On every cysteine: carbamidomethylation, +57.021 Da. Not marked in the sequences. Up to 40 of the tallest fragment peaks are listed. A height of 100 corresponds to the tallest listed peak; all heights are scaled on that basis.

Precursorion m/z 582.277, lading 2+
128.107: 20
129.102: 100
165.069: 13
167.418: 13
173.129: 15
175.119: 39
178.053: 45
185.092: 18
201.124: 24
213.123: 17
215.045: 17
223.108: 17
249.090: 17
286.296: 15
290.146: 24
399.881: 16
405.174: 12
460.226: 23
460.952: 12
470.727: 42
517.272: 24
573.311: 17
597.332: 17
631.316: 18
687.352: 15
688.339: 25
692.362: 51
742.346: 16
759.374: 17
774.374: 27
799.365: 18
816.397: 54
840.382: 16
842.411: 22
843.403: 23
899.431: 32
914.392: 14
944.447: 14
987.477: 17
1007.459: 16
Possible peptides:
1) (+28.03)-QTM(+15.99)QNLNDR: 90%
Modified residues: dimethylation on the N-terminus and oxidation on M3 | Chemical formula: C45H78N16O18S | Calculated mass: 1162.5401 Da | Explained intensity: 27% | Bond coverage: 6 of 8 | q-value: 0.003 | Measured neutral mass: 1162.539 Da
Fragment annotation: a1 = 129.102, y1 = 175.119, y2 = 290.146, y4 = 517.272, y7-CH4SO = 842.411, y5 = 631.316, y6 = 759.374, y8 = 1007.459

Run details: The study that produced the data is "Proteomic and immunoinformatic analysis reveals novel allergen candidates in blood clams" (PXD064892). Proteins were proteolysed with trypsin. The instrument was Orbitrap Exploris 240.